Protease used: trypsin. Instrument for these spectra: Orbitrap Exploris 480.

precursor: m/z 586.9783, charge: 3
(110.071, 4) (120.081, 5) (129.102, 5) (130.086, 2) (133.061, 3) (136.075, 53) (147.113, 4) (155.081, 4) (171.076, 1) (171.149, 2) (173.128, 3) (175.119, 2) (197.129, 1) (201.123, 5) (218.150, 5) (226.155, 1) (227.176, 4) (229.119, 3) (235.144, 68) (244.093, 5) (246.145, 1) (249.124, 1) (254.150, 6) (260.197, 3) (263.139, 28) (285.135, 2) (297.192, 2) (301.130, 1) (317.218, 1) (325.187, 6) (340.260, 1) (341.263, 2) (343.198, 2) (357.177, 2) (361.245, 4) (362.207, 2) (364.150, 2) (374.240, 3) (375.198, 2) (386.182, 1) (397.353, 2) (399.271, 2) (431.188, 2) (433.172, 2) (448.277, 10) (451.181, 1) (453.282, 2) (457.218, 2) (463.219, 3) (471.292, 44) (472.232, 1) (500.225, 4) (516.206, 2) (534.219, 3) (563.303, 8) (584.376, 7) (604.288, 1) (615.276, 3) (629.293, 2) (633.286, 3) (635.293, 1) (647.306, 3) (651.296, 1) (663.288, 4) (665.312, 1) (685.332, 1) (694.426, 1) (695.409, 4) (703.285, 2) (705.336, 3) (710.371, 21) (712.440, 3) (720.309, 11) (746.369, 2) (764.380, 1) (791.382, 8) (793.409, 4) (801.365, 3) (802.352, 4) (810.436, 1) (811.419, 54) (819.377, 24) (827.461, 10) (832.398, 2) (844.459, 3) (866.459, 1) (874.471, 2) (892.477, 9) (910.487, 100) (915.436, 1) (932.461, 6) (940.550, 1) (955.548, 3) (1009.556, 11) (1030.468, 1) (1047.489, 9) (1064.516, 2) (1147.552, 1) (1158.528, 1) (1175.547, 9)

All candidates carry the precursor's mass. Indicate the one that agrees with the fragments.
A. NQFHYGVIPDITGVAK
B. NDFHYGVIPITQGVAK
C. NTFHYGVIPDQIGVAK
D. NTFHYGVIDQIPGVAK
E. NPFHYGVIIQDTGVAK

Choose D, NTFHYGVIDQIPGVAK.

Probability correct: 99%
What each peak is: 110.071 -> imm H, 120.081 -> imm F, 129.102 -> y1-H2O, 130.086 -> y1-NH3, 136.075 -> imm Y, 147.113 -> y1, 201.123 -> y2-NH3, 218.150 -> y2, 254.150 -> internal PGV, 317.218 -> y3, 325.187 -> internal PGVA, 357.177 -> internal IDQ, 374.240 -> y4, 386.182 -> internal TFH, 457.218 -> internal HYGV, 471.292 -> y5, 472.232 -> a4, 500.225 -> b4, 584.376 -> y6, 635.293 -> a5, 663.288 -> b5, 695.409 -> y7-NH3, 703.285 -> b6-NH3, 712.440 -> y7, 720.309 -> b6, 791.382 -> a7, 801.365 -> b7-H2O, 802.352 -> b7-NH3, 810.436 -> y8-NH3, 819.377 -> b7, 827.461 -> y8, 915.436 -> b8-NH3, 932.461 -> b8, 940.550 -> y9, 1030.468 -> b9-NH3, 1047.489 -> b9, 1147.552 -> a10, 1158.528 -> b10-NH3, 1175.547 -> b10